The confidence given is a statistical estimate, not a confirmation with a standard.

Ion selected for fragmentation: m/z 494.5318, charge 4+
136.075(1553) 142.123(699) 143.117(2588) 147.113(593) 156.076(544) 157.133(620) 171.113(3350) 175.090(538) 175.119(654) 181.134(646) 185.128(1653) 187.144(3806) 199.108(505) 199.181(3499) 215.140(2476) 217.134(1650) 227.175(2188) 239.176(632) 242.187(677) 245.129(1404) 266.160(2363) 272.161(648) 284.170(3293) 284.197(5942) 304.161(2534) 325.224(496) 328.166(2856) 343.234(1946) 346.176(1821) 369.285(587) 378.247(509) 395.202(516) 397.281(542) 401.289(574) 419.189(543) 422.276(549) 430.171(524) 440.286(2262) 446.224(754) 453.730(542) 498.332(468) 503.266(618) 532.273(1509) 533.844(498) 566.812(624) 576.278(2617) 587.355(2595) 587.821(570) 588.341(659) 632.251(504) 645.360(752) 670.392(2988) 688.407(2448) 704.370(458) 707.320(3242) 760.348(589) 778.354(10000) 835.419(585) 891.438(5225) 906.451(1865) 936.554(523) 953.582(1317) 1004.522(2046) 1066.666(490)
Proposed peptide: KLTPFTLGLLIAMYEHK (0.99)
Formula: C94H151N21O23S; Cleavages seen: 13 of 16; Protein: Glucose-6-phosphate isomerase (NEMVEDRAFT_v1g189712, A7SGU1); Location: 483-499; Protein's organism: Nematostella vectensis; Order not shown by the fragments: K1-L2, G8-L9, Y14-E15
Identified fragments: 147.113 is y1, 284.170 is y2, 576.278 is y4, 707.320 is y5, 778.354 is y6, 891.438 is y7, 446.224 is y7++, 1004.522 is y8, 587.821 is y10++, 242.187 is b2, 343.234 is b3, 440.286 is b4, 587.355 is b5, 688.407 is b6, 266.160 is y2-H2O, 395.202 is y3-H2O, 760.348 is y6-H2O, 325.224 is b3-H2O, 422.276 is b4-H2O, 670.392 is b6-H2O, 953.582 is b9-H2O, 1066.666 is b10-H2O, 533.844 is b10-H2O++, 143.117 is int. LG-CO, 157.133 is int. IA-CO, 171.113 is int. LG, 185.128 is int. IA, 187.144 is int. LT-CO, 199.108 is int. TP, 199.181 is int. LL-CO, 215.140 is int. LT, 217.134 is int. PF-CO, 227.175 is int. LL, 245.129 is int. PF, 272.161 is int. TLG, 284.197 is int. LGL, 328.166 is int. TPF-H2O, 346.176 is int. TPF, 397.281 is int. LGLL, 430.171 is int. YEH, 136.075 is imm. Y

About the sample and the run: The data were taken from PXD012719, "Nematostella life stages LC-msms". The sample was taken from Nematostella vectensis. The peptides come from proteins digested with trypsin. Measured on Q Exactive (HCD).